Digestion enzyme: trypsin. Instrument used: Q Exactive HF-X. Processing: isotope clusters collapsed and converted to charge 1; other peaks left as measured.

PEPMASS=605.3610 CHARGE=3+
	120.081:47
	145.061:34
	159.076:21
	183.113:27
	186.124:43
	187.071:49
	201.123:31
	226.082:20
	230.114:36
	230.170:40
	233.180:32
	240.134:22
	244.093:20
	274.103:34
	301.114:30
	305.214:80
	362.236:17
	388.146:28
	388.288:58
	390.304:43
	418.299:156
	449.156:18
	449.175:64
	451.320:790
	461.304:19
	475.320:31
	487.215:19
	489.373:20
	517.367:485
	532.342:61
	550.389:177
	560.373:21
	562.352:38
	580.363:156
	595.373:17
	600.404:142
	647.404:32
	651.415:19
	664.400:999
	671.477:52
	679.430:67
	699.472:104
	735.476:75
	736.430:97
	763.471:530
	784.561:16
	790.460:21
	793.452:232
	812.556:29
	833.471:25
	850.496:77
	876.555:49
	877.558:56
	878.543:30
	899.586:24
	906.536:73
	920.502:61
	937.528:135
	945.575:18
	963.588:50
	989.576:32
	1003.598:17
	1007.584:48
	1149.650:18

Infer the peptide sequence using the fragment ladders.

Charge 3+ and m/z 605.3610 put the neutral mass of the precursor at 1813.061 Da.

y ions in order from the C-terminus, measured from water plus a proton (19.018):
y1 451.320: +432.302 = K(+304.21)
y2 580.363: +129.043 = E
y3 679.430: +99.067 = V
The last y ion falls 1134.64 short of MH+, which corresponds to a gap (residues unknown)

b series, read from the N-terminus, starting from a proton (1.007):
b1 362.236: +361.229 = G with the terminal +304.21
b2 475.320: +113.084 = L/I
b3 532.342: +57.022 = G
b5 736.430: +204.088 = possibly F + G
b6 793.452: +57.022 = G
b7 906.536: +113.084 = L/I
b8 1007.584: +101.048 = T

The complement of y 679.430 lies 128.06 from b 1007.584: Q

The steps fix (tmtpro)-GLG[gap 204.088]GLTQVEK(tmtpro), where a mass stands for residues that they leave open. L stands for leucine or isoleucine, which have the same mass.

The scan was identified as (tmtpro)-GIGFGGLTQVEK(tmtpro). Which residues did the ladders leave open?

FG accounts for the 204.088 gap (calc. 204.090).
Whole peptide: calculated 1813.059 Da, measured 1813.061.

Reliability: 99%
Marked peaks:
y1: 451.320
b6: 793.452
y2: 580.363
b5: 736.430
cleaved tag: 305.214
b7: 906.536
y3: 679.430
b3: 532.342
b8: 1007.584
immonium F: 120.081
y2-H2O: 562.352
b8-H2O: 989.576
b2: 475.320
a7: 878.543
y4-NH3: 790.460
b1: 362.236